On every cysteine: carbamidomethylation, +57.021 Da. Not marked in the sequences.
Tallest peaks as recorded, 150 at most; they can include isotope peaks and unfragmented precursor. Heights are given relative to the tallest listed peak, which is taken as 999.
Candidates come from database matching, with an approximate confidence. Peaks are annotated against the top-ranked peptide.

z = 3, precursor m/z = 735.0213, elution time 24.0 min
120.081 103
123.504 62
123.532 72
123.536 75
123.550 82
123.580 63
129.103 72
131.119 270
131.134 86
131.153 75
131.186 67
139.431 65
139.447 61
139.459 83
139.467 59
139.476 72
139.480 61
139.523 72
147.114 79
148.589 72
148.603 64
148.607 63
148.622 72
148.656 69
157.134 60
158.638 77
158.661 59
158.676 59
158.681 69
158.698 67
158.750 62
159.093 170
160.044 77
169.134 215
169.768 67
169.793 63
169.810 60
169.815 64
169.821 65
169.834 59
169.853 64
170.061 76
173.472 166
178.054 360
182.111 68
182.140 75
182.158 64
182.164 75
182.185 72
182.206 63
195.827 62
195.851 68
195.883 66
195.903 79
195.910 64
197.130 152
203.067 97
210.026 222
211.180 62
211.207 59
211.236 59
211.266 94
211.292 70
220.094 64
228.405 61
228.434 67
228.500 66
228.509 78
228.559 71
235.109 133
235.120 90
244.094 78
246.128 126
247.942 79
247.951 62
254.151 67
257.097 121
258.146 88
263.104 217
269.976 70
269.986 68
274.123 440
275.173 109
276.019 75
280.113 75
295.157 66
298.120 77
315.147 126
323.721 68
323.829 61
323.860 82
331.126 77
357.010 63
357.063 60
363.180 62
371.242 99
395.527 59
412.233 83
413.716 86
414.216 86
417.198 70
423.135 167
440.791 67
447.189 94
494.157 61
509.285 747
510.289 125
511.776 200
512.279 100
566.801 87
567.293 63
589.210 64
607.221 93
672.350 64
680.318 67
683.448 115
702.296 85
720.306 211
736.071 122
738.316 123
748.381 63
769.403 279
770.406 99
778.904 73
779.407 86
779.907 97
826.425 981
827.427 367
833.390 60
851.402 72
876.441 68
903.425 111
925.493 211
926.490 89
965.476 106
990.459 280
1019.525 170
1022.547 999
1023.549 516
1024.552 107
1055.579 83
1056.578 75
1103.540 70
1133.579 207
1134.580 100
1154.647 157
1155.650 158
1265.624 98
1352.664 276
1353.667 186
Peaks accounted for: y1 +K 147.114 | y2 +Q 275.173 | y3 +H 412.233 | y4 +P 509.285 | y5 +Y 672.350 | y6 +P 769.403 | y7 +G 826.425 | y7^2+ 413.716 | y8 +V 925.493 | y9 +P 1022.547 | y9^2+ 511.776 | y11 +DQ 1265.624 | y12 +S 1352.664 | y17^2+ 965.476 | b2 +IC 274.123 | b6 738.316 | b7 +L 851.402 | y1-H2O 129.103 | y2-NH3 258.146 | y10-NH3 1133.579 | y10-NH3^2+ 567.293 | b6-H2O 720.306 | b7-H2O 833.390 | a2 246.128 | PV-CO internal 169.134 | PV internal 197.130 | SD internal 203.067 | FD-CO internal 235.109 | PH internal 235.120 | DQ internal 244.094 | PVG internal 254.151 | FD internal 263.104 | SDQ internal 331.126 | PHQ internal 363.180 | TLSD internal 417.198 | CFD internal 423.135 | Imm-F 120.081 | y7^2+ isotope 414.216 | y4 isotope 510.289 | y9^2+ isotope 512.279 | y6 isotope 770.406 | y7 isotope 827.427 | y8 isotope 926.490 | y9 isotope 1023.549 | y9 2nd isotope 1024.552 | y10-NH3 isotope 1134.580 | y12 isotope 1353.667
What it could be:
#1 ICFDTTLSDQPVGPYPHQK: very strong, 99%
Calculated mass: 2202.0416 Da
Intensity explained: 51%
Bonds covered: 13 of 18
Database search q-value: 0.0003
Protein match: Hydrazine synthase subunit alpha (kuste2861, Q1Q0T2)
Protein's organism: Kuenenia stuttgartiensis
Peptide ends: one end was not made by the enzyme

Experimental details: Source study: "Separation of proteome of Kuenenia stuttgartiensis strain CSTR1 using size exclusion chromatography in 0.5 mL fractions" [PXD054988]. The sample comes from Candidatus Kuenenia stuttgartensis. The proteins underwent trypsin digestion. Instrument: Orbitrap Fusion (fragmentation by HCD).